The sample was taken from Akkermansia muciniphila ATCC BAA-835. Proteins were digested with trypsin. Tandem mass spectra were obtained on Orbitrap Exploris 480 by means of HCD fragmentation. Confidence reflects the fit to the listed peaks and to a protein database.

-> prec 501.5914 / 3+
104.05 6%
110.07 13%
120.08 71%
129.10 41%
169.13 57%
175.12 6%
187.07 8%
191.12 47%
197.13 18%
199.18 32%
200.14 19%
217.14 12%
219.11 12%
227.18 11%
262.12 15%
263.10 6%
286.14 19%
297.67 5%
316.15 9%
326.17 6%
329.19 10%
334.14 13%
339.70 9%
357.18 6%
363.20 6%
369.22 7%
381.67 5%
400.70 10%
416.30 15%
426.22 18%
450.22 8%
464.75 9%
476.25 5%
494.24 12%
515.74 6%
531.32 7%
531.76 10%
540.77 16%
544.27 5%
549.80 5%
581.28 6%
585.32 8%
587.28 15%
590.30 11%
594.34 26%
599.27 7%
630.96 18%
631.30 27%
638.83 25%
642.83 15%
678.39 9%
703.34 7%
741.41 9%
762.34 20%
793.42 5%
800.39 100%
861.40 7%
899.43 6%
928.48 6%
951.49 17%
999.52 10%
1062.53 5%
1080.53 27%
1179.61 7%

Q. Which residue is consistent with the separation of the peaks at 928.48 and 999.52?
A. The gap comes to 71.04. The residue that fits is alanine (A), residue mass 71.04.

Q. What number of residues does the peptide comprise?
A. 14 amino acid residues.

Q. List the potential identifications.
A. AFDAVAKPGWMPGR
Conf.: 99%

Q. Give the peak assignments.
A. 800.39 is y_7, 120.08 is F immonium, 191.12 is a_2, 286.14 is int DAV, 642.83 is y_12^2+, 334.14 is b_3, 219.11 is b_2, 999.52 is y_9, 400.70 is y_7^2+, 329.19 is y_3, 464.75 is y_8^2+, 585.32 is y_11^2+, 703.34 is y_6, 928.48 is y_8, 175.12 is y_1, 357.18 is int DAVA, 104.05 is M immonium, 549.80 is y_10^2+
Probably mixed in: ILPVEGTDFDLRK [z=3] - 227.18 is b_2, 416.30 is y_3, 531.32 is y_4, 678.39 is y_5, 793.42 is y_6, 951.49 is y_8, 1080.53 is y_9, 1179.61 is y_10